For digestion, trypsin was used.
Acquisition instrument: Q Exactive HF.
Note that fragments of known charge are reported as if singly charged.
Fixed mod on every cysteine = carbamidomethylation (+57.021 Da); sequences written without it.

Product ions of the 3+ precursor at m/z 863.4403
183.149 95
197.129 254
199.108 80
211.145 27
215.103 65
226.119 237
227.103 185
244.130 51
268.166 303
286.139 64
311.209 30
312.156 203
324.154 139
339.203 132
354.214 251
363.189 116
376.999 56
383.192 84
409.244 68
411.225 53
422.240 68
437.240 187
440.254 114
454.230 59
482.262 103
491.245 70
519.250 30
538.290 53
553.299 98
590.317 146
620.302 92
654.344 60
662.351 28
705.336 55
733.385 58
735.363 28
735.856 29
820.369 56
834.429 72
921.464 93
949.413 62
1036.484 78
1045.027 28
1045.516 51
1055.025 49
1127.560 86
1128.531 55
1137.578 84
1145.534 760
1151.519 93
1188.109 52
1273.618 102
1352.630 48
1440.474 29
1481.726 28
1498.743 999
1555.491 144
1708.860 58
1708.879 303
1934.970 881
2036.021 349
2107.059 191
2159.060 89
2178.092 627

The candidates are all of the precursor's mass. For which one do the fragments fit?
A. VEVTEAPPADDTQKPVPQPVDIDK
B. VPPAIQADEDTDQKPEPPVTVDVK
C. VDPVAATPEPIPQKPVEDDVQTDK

Answer: C
Matched b and y ions: 1 for A, 4 for B and 20 for C.

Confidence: very strong
Matched peaks: 363.189 is y3; 491.245 is y4; 590.317 is y5; 705.336 is y6; 820.369 is y7; 949.413 is y8; 1145.534 is y10; 1273.618 is y11; 1498.743 is y13; 1708.879 is y15; 1934.970 is y17; 2036.021 is y18; 2107.059 is y19; 2178.092 is y20; 215.103 is b2; 312.156 is b3; 411.225 is b4; 482.262 is b5; 553.299 is b6; 654.344 is b7; 244.130 is y2-H2O; 1481.726 is y13-NH3; 1045.027 is y19-H2O++; 1045.516 is y19-NH3++; 733.385 is b8-H2O; 183.149 is int PI-CO; 197.129 is int PV; 199.108 is int TP; 211.145 is int PI; 226.119 is int PQ; 227.103 is int PE; 268.166 is int PVA; 324.154 is int PEP; 339.203 is int IPQ; 354.214 is int PQK; 383.192 is int DPVA; 437.240 is int PEPI; 440.254 is int PVAAT; 662.351 is int PEPIPQ